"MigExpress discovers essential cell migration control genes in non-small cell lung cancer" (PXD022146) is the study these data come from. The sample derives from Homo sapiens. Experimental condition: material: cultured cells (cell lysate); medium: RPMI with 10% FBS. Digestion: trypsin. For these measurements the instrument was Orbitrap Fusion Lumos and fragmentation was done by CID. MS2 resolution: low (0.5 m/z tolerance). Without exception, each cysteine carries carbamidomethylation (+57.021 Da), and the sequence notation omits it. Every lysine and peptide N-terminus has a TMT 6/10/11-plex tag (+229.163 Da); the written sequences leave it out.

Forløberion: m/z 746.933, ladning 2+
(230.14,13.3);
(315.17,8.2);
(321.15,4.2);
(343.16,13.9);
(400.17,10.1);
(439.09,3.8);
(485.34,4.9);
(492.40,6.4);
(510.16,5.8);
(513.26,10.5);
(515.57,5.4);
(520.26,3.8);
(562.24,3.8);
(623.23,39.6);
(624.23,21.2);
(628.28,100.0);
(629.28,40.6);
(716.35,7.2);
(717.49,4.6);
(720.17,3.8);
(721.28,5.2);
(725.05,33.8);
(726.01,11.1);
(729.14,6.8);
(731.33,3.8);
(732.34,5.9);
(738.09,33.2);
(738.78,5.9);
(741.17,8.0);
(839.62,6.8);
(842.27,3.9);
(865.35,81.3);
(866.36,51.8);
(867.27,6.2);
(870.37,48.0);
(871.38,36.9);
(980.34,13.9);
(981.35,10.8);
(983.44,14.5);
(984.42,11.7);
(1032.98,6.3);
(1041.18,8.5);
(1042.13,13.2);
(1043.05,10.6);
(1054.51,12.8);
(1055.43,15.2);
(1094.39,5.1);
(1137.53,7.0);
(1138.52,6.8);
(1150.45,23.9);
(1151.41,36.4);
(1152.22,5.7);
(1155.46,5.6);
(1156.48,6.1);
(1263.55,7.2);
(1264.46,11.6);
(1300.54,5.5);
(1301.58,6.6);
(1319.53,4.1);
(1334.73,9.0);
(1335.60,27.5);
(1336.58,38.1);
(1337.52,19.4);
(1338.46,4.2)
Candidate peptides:
1. LGLDIEIATYR (0.99)
Mods: only the fixed ones
Calculated monoisotopic mass: 1491.8500 Da
Share of listed intensity explained: 57%
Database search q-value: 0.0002
Precursor neutral mass: 1491.851 Da
Fragment annotation: y3 +TYR = 439.09 | y4 +A = 510.16 | y5 +I = 623.23 | y7 +IE = 865.35 | y8 +D = 980.34 | y10 +GL = 1150.45 | b1 +L = 343.16 | b2 +G = 400.17 | b3 +L = 513.26 | b4 +D = 628.28 | b6 +IE = 870.37 | b7 +I = 983.44 | b8 +A = 1054.51 | b9 +T = 1155.46 | y2-NH3 = 321.15 | b9-H2O = 1137.53 | b10-H2O = 1300.54 | b10-NH3 = 1301.58 | a1 = 315.17 | a3 = 485.34 | p-H2O^2 = 738.09 | y5 M+1 = 624.23 | b4 M+1 = 629.28 | y7 M+1 = 866.36 | y8 M+1 = 981.35